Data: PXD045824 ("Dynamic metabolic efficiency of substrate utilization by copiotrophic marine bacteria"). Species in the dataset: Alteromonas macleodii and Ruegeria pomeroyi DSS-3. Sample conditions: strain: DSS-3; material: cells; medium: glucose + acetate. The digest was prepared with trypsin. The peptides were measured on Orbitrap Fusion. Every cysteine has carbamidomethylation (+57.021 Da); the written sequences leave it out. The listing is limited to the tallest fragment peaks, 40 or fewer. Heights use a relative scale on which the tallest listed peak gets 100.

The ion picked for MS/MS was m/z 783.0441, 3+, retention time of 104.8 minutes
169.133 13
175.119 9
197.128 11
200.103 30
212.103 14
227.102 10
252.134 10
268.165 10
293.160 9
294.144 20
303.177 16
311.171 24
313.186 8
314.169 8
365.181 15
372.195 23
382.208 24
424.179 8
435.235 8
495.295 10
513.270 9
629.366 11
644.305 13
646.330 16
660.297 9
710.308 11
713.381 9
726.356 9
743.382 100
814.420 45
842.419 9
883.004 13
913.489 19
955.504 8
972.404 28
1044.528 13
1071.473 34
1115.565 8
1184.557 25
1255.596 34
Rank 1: AQIEAMPEGGTFAMVAPPNPYR (prob. 0.99)
Elemental formula: C104H159N27O31S2; Error: -1.4 ppm; Share of listed intensity explained: 50%; Bond coverage: 12 of 21; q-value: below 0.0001; Precursor neutral mass: 2346.110 Da
Peak identities:
175.119 → y(1)
435.235 → y(3)
646.330 → y(5)
743.382 → y(6)
372.195 → y(6)(2+)
814.420 → y(7)
913.489 → y(8)
1044.528 → y(9)
1115.565 → y(10)
200.103 → b(2)
313.186 → b(3)
513.270 → b(5)
644.305 → b(6)
726.356 → y(6)-NH3
212.103 → internal-PN
227.102 → internal-PE
268.165 → internal-VAP
314.169 → internal-IEA